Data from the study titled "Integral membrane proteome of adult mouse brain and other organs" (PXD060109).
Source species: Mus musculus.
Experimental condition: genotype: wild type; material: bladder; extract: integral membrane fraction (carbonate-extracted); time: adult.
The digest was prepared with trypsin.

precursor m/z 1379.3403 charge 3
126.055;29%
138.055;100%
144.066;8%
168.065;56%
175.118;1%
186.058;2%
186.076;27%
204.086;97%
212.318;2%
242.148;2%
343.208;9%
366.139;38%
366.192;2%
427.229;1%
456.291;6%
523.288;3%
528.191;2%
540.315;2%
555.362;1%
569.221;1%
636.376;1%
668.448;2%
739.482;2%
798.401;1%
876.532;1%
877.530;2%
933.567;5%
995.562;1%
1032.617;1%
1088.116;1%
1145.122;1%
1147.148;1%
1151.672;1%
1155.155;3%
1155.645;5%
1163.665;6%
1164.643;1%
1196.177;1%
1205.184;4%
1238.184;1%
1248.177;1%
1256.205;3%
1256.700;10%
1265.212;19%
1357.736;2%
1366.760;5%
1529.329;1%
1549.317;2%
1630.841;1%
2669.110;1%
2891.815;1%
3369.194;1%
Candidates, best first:
- QLINALQINNTAVGHALVLPAR plus an N-glycan near 1810 Da; its composition is open (90%)
Neutral mass: 4134.999 Da
Peak labels: 175.118 -> y(1) | 343.208 -> y(3) | 456.291 -> y(4) | 555.362 -> y(5) | 668.448 -> y(6) | 739.482 -> y(7) | 876.532 -> y(8) | 933.567 -> y(9) | 1032.617 -> y(10) | 242.148 -> b(2) | 540.315 -> b(5) | 523.288 -> b(5)-NH3 | 636.376 -> b(6)-NH3 | 877.530 -> b(8)-NH3 | 138.055 -> ox HexNAc fragment | 144.066 -> ox HexNAc fragment | 168.065 -> ox HexNAc-2H2O | 186.076 -> ox HexNAc-H2O | 204.086 -> ox HexNAc | 366.139 -> ox HexHexNAc | 528.191 -> ox Hex2HexNAc | 1163.665 -> Y0^2+ | 1265.212 -> Y1^2+ | 1366.760 -> Y2^2+ | 427.229 -> int(NALQ)